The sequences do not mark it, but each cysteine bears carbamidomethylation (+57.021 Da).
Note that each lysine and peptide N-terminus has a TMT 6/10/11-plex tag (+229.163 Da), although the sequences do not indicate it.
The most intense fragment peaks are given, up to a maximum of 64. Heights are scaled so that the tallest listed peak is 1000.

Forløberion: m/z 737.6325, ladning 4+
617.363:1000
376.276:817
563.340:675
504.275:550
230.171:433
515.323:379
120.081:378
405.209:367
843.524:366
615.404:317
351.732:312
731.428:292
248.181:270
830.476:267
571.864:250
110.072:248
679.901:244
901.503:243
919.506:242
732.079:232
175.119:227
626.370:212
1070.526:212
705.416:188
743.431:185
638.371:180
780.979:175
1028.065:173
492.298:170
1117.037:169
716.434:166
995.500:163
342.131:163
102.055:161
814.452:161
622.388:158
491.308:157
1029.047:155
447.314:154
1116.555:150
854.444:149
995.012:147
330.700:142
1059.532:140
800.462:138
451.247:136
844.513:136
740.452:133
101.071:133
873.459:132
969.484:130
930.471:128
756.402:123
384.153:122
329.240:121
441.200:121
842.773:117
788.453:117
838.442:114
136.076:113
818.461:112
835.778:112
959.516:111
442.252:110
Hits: {"VYAPASTLVDQHYANEENVLVTER": "99%"}
Modified residues: only the fixed ones; Chemical formula: C127[13C]4H204N33[15N]O43; Monoisotopic mass: 2946.4926 Da; Share of listed intensity explained: 46%; Neutral mass: 2946.501 Da; Stretches of unproven order: P4-A5, L8-H12, Y13-A14, T22-E23
Interpreted peaks:
imm. Q: 101.071
imm. E: 102.055
imm. H: 110.072
imm. Y: 136.076
y1: 175.119
whole tag: 230.171
b1: 329.240
y3: 405.209
b2: 492.298
y4: 504.275
b3: 563.340
y5: 617.363
y6: 716.434
b5: 731.428
b12++: 756.402
b6-H2O: 800.462
b6: 818.461
y7: 830.476
b14++: 873.459
b7-H2O: 901.503
b7: 919.506
b15++: 930.471
y8: 959.516
b16++: 995.012
b17++: 1059.532
b18++: 1116.555

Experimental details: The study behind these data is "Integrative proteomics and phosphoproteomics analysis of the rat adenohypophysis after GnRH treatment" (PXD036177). The sample derives from Rattus norvegicus. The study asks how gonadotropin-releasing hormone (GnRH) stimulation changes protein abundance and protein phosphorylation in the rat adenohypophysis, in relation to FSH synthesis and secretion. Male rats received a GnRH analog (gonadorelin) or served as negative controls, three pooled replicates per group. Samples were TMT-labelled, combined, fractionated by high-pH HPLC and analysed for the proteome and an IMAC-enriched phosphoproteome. The peptides result from digestion with trypsin. Instrument: Q Exactive HF; fragmentation: HCD.